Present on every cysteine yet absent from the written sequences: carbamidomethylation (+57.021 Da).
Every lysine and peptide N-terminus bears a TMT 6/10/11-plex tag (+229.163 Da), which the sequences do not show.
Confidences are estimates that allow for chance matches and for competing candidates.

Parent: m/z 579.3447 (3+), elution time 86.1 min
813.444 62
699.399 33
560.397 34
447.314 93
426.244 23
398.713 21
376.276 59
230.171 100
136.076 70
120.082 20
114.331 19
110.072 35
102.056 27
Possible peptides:
  LQNNNVYTIAK (0.99)
PTMs: only the fixed ones | Chemical formula: C72[13C]8H132N18[15N]2O22 | Calculated monoisotopic mass: 1735.0034 Da | Precursor mass error: +5.1 ppm | Protein: AP-2 complex subunit beta (Ap2b1, Q9DBG3) | Measured neutral mass: 1735.012 Da | Order taken from the database: L1-N4, V6-T8
Ions assigned:
136.076 → imm(Y)
230.171 → whole tag
376.276 → y1
447.314 → y2
560.397 → y3
699.399 → b4
813.444 → b5

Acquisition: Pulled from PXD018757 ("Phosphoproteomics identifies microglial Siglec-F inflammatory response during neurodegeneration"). The material is from Mus musculus. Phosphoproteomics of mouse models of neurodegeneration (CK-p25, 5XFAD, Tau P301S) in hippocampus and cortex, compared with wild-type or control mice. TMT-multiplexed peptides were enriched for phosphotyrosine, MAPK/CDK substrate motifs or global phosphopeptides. The sample: method: TMT labelled, phosphopeptide enrichment, LC-MS/MS. The proteins had been digested by trypsin. Fragmented by HCD.